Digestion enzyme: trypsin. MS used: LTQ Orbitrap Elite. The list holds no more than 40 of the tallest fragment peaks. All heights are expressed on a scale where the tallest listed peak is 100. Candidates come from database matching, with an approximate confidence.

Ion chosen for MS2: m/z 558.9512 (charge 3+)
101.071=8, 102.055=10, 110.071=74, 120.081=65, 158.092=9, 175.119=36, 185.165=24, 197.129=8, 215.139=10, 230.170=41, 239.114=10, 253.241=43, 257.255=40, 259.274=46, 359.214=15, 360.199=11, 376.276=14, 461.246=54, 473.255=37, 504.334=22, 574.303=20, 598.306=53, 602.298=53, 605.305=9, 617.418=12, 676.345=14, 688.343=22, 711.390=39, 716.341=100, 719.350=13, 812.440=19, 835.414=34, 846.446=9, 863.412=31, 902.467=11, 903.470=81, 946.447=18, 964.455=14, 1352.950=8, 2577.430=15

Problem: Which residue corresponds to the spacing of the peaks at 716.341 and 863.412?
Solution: Here the gap is 147.071, a match for phenylalanine (F) with its residue mass of 147.068.

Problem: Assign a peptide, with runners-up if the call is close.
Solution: {"(+229.16)-ENENFTLHTANR": "99%"}

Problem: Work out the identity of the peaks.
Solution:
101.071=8 [?], 102.055=10 [imm(E)], 110.071=74 [imm(H)], 120.081=65 [imm(F)], 158.092=9 [y1-NH3], 175.119=36 [y1], 185.165=24 [?], 197.129=8 [internal TL-H2O], 215.139=10 [internal TL], 230.170=41 [cleaved tag], 239.114=10 [internal HT], 253.241=43 [?], 257.255=40 [?], 259.274=46 [?], 359.214=15 [b1], 360.199=11 [y3], 376.276=14 [?], 461.246=54 [y4], 473.255=37 [b2], 504.334=22 [?], 574.303=20 [a3], 598.306=53 [y5], 602.298=53 [b3], 605.305=9 [?], 617.418=12 [?], 676.345=14 [?], 688.343=22 [a4], 711.390=39 [y6], 716.341=100 [b4], 719.350=13 [?], 812.440=19 [y7], 835.414=34 [a5], 846.446=9 [?], 863.412=31 [b5], 902.467=11 [?], 903.470=81 [?], 946.447=18 [b6-H2O], 964.455=14 [b6], 1352.950=8 [?], 2577.430=15 [?]

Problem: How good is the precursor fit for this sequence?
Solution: Error in ppm: -0.4 (calculated m/z 558.9514).

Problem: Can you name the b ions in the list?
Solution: b1, b2, b3, b4, b5 and b6.

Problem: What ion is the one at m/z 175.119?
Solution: The peak at m/z 175.119 comes from y1, that is, the last residue (R), charge 1+.

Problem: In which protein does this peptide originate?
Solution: Serpin B (MGAL_10B046390, A0A8B6EWL8), residues 129 to 140.